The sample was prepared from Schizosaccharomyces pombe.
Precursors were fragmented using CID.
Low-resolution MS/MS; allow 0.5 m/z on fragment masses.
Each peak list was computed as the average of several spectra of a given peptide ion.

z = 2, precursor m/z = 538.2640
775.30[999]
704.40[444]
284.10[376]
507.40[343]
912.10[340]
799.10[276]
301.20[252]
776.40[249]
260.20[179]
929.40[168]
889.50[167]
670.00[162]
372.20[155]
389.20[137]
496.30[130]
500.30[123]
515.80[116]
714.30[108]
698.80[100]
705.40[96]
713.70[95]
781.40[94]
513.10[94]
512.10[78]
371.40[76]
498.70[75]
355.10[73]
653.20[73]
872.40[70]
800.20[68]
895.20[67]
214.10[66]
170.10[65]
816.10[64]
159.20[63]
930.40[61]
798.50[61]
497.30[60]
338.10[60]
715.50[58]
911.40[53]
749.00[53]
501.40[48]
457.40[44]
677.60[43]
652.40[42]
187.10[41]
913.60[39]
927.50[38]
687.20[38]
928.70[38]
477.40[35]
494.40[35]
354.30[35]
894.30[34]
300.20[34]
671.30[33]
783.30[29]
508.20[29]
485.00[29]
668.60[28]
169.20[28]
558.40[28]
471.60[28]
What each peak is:
y2+: 260.20
y3+: 389.20
y5+: 704.40
y6+: 775.30
y7+: 889.50
b2+: 301.20
b3+: 372.20
b4+: 558.40
b7+: 929.40
y4-H2O+: 500.30
y7-NH3+: 872.40
b2-NH3+: 284.10
b3-H2O+: 354.30
b3-NH3+: 355.10
b7-H2O+: 911.40
y4-H2O+ isotope: 501.40
y5+ isotope: 705.40
y6+ isotope: 776.40
b7+ isotope: 930.40
Putative peptide: WNAWEELK
Probability correct: 99%
Modified residues: none
Monoisotopic mass: 1074.5134 Da
Cleavages seen: 7 of 7
Order taken from the database: none